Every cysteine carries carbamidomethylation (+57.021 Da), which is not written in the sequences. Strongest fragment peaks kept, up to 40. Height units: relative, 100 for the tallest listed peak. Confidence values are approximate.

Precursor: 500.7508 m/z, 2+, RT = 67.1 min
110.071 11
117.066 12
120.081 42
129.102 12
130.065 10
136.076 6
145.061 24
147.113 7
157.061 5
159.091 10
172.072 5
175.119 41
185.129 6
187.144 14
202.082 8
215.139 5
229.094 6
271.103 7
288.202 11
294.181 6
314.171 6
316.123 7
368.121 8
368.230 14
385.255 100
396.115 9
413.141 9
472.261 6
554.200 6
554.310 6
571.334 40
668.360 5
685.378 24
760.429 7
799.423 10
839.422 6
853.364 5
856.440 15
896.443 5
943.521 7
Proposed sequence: SGGNNWPLR
Reliability: high
PTMs: none
Formula: C43H65N15O13
Calculated mass: 999.4886 Da
Explained intensity: 65%
From protein: Arylsulfatase B (Arsb, P50429)
Position in protein: 308-316
Taxon: Mus musculus
Stretches of unproven order: S1-G2
Interpreted peaks: y(3) (385.255), y(1) (175.119), y(4) (571.334), y(5) (685.378), b(2) (145.061), y(7) (856.440), y(3)-NH3 (368.230), a(2) (117.066), y(2) (288.202), y(6) (799.423), imm W (159.091), b(5)-NH3 (413.141), b(3) (202.082), b(4) (316.123), y(4)-NH3 (554.310), NN internal (229.094), y(7)-NH3 (839.422), GN internal (172.072), y(8)-NH3 (896.443)

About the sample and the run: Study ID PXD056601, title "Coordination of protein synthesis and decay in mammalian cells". Sample from Mus musculus. The digestion used trypsin. Which instrument and fragmentation? Orbitrap Exploris 480 and HCD.